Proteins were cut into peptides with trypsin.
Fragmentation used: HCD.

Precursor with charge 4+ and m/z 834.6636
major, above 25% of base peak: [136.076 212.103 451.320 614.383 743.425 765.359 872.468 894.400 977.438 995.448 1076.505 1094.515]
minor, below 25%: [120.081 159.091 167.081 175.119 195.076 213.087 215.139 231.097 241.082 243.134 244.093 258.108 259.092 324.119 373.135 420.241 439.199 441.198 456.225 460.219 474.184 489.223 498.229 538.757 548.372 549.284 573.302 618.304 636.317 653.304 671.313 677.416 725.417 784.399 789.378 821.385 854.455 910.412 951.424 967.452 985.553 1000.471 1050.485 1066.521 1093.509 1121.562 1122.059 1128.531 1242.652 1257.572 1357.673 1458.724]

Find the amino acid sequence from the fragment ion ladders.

The precursor, m/z 834.6636 with charge state 4+, has neutral mass 3334.625 Da.

y ladder (C-terminus first), start = water + proton (19.018):
y1 451.320: +432.302 = K(+304.21)
y2 614.383: +163.063 = Y
y3 743.425: +129.042 = E
y4 872.468: +129.043 = E
y5 985.553: +113.085 = L/I
y7 1242.652: +257.099 = a mass that would fit A + W, or C(+57.02) + P, or E + Q
y8 1357.673: +115.021 = D
y9 1458.724: +101.051 = T
From the final y ion to the whole peptide (MH+): 1876.91 = a gap, not read here

b series from the N-terminal end, starting value H+ (1.007):
b1 420.241: +419.234 = D with the terminal +304.21
b2 549.284: +129.043 = E
b3 636.317: +87.033 = S
b4 765.359: +129.042 = E
b5 894.400: +129.041 = E
b6 995.448: +101.048 = T
b7 1094.515: +99.067 = V

Joining the ladders at b 1094.515 and y 1458.724: 783.40 = a gap, not read here

Combined: [TMTpro]-DESEETV[783.40]TD[257.099]LEEYK[TMTpro]. These steps give only the mass of each gap. Each L may be isoleucine.

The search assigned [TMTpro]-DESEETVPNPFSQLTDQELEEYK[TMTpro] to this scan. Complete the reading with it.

783.40 = PNPFSQL (calculated 783.392)
257.099 = QE (calculated 257.101)
Calculated mass 3334.623 Da; observed 3334.625 Da.

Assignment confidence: 99%
Fragment matches: 451.320 y1 | 614.383 y2 | 1094.515 b7 | 995.448 b6 | 977.438 b6-H2O | 1076.505 b7-H2O | 743.425 y3 | 765.359 b4 | 872.468 y4 | 894.400 b5 | 136.076 immonium Y | 212.103 int(PN) | 636.317 b3 | 243.134 int(EL) | 985.553 y5 | 549.284 b2 | 1458.724 y9 | 213.087 int(ET-H2O) | 1122.059 y16++ 13C | 854.455 y4-H2O | 241.082 int(EE-H2O) | 671.313 int(PNPFSQ) | 420.241 b1 | 120.081 immonium F | 373.135 int(DQE) | 456.225 int(PNPF) | 967.452 a6 | 725.417 y3-H2O | 1357.673 y8 | 215.139 int(LT) | 618.304 b3-H2O | 460.219 int(PFSQ) | 573.302 int(PFSQL) | 244.093 int(DQ) | 1121.562 y16++ | 259.092 int(EE) | 474.184 int(TDQE) | 1066.521 a7 | 258.108 int(QE) | 1242.652 y7 | 231.097 int(ET)